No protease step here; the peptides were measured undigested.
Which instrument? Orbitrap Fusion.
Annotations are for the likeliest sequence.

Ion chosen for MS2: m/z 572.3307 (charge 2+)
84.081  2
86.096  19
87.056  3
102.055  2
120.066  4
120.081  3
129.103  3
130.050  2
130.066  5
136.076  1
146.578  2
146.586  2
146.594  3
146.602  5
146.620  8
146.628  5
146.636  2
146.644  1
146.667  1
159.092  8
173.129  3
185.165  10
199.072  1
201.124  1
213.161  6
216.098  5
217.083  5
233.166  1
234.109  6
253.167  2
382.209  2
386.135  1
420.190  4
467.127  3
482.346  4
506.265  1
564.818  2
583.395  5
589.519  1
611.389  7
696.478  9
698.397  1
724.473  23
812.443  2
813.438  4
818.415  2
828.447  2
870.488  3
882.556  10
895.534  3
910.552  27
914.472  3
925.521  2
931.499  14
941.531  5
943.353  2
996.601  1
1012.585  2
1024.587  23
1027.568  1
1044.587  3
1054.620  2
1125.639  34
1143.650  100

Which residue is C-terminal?
T (threonine).

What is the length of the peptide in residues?
It contains 9 residues.

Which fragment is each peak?
120.07 y1+ +T
234.11 y2+ +N
420.19 y3+ +W
818.42 y6+ +REL
931.50 y7+ +I
1044.59 y8+ +L
213.16 b2+ +VL
482.35 b4+ +IR
611.39 b5+ +E
724.47 b6+ +L
910.55 b7+ +W
1024.59 b8+ +N
102.06 y1-H2O+
216.10 y2-H2O+
217.08 y2-NH3+
914.47 y7-NH3+
1027.57 y8-NH3+
233.17 b4-NH3++
185.17 a2+
583.40 a5+
696.48 a6+
882.56 a7+
996.60 a8+
1143.65 parent+
86.10 imm(L/I)
87.06 imm(N)
159.09 imm(W)

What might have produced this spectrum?
1. VLIRELWNT [99%]

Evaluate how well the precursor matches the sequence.
Computed m/z 572.3297, giving +1.8 ppm error.

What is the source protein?
Coiled-coil domain-containing protein 74A (CCDC74A, Q96AQ1), residues 277 to 285 (not unique: other genes encoding it, 1).

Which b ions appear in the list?
b2, b4, b5, b6, b7 and b8.

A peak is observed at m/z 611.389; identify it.
The peak at m/z 611.389 is the ion b5+, which here means the first 5 residues (VLIRE), charge 1+.